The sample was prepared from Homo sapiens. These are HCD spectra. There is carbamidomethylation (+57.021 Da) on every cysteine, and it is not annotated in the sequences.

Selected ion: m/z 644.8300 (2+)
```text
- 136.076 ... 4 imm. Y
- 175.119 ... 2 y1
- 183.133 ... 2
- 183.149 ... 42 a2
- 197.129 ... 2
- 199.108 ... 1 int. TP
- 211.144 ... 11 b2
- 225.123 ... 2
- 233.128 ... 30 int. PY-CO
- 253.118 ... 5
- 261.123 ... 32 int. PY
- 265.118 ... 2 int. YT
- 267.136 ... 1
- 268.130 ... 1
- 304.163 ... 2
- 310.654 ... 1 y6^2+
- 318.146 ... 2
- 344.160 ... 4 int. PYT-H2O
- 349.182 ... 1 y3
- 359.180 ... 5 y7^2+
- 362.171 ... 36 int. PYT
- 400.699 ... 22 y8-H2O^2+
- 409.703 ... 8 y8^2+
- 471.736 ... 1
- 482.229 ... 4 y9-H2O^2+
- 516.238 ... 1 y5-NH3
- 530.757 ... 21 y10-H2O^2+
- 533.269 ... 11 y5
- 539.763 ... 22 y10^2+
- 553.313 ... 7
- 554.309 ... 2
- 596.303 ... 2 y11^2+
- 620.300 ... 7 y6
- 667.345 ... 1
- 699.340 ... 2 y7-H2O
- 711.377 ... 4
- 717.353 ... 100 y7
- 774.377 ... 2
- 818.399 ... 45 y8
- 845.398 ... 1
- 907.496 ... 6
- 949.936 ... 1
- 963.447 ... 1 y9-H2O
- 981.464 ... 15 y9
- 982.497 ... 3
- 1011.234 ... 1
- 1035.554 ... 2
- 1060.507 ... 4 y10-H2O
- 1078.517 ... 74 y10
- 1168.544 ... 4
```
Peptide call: PIPYTPSPSSSR
Confidence: 0.99
Modifications: none
Chemical formula: C57H89N15O19
Calculated mass: 1287.6459 Da
Error: -0.4 ppm
Intensity explained: 91%
Backbone bonds with an ion: 9 of 11
From protein: Coiled-coil domain-containing protein 6 (CCDC6, Q16204)
Protein positions: 353-364
Neutral mass: 1287.645 Da
Residues the ladder does not order: P8-S9